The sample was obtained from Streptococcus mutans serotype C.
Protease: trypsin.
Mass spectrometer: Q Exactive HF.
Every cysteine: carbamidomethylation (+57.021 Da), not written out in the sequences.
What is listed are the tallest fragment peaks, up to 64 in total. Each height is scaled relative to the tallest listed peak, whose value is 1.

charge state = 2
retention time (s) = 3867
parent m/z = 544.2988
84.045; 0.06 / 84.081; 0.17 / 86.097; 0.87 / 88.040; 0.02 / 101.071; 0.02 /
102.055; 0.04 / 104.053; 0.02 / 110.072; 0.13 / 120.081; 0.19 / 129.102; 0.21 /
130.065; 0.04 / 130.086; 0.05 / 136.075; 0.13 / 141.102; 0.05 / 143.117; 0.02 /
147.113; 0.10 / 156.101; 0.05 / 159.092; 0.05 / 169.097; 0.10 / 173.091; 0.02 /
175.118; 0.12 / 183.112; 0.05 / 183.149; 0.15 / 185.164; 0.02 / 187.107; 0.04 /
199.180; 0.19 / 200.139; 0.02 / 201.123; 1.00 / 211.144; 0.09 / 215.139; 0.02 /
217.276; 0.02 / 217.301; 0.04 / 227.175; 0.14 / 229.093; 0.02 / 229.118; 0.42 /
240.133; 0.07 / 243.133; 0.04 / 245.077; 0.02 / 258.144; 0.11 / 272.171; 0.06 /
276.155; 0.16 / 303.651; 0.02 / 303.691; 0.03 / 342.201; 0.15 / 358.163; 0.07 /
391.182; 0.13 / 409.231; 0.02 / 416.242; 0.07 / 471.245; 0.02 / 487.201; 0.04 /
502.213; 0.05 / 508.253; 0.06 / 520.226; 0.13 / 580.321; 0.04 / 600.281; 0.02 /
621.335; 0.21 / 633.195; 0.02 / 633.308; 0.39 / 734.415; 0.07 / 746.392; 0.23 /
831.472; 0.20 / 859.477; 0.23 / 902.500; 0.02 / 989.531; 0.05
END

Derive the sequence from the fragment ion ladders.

The precursor appears at m/z 544.2988 with charge 2+; its neutral mass is 1086.583 Da.

y-ion ladder, read starting at the C-terminus, from H2O plus a proton (19.018):
y1 147.113: +128.095 = K
y2 276.155: +129.042 = E
y3 391.182: +115.027 = D
y4 520.226: +129.044 = E
y5 633.308: +113.082 = L/I
y6 746.392: +113.084 = L/I
y7 859.477: +113.085 = L/I
Final y -> MH+: 228.11 = a gap (could be D + L/I, or E + V, in either order)

b series (read from the N-terminus; start 1.007, a proton):
b2 229.118: +228.111 = a gap (could be D + L/I, or E + V, or M + P, in either order)
b3 342.201: +113.083 = L/I

Reading, N- to C-terminus: [228.111 Da]LLLEDEK (unresolved stretches are given as masses). L is written for L/I.

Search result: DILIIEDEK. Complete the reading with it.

DI weighs 228.111, for the gap of 228.111.
Whole peptide: calculated 1086.581 Da, measured 1086.583.

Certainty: confident
Assignments: 84.045 immonium E-H2O; 84.081 immonium K-NH3; 86.097 immonium L/I; 88.040 a1; 102.055 immonium E; 129.102 y1-H2O; 130.086 y1-NH3; 147.113 y1; 199.180 int(IL-CO); 201.123 a2; 215.139 int(IE-CO); 227.175 int(IL); 229.118 b2; 243.133 int(IE); 245.077 int(ED); 258.144 y2-H2O; 276.155 y2; 342.201 b3; 358.163 int(IED); 391.182 y3; 471.245 int(IIED); 487.201 int(IEDE); 502.213 y4-H2O; 520.226 y4; 633.308 y5; 746.392 y6; 859.477 y7
Likely co-fragmented peptide: VSAPIIAFDR, charge 2, m/z 544.81; its peaks: 175.118 y1; 187.107 b2; 508.253 y4; 621.335 y5; 734.415 y6; 831.472 y7